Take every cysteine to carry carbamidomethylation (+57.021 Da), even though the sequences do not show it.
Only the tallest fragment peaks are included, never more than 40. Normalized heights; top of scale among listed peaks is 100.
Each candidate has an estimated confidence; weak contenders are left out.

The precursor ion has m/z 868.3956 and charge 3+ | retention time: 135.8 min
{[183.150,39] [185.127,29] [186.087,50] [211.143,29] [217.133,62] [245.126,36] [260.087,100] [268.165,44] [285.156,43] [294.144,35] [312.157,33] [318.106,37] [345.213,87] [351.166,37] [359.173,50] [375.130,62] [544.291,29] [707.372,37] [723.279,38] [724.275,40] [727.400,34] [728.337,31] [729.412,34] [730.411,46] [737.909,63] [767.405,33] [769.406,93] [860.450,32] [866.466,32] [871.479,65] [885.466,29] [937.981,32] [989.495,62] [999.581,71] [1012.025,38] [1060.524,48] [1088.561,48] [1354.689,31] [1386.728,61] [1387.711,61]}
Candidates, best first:
1. GN(-17.03)YGYNAASGEYGDLVEMGVLDPTK [35%]
Peak assignments:
318.106 b3
345.213 y3
375.130 b4
723.279 b7
729.412 y7
860.450 y8
989.495 y9
1088.561 y10

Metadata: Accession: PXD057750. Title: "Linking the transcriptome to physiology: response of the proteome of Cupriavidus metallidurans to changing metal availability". Material from Cupriavidus metallidurans CH34 was analysed. Experimental condition: medium: Tris-buffered mineral salt medium with sodium gluconate. Peptides were generated by digestion with trypsin. MS/MS on Orbitrap Exploris 480, fragmentation by HCD.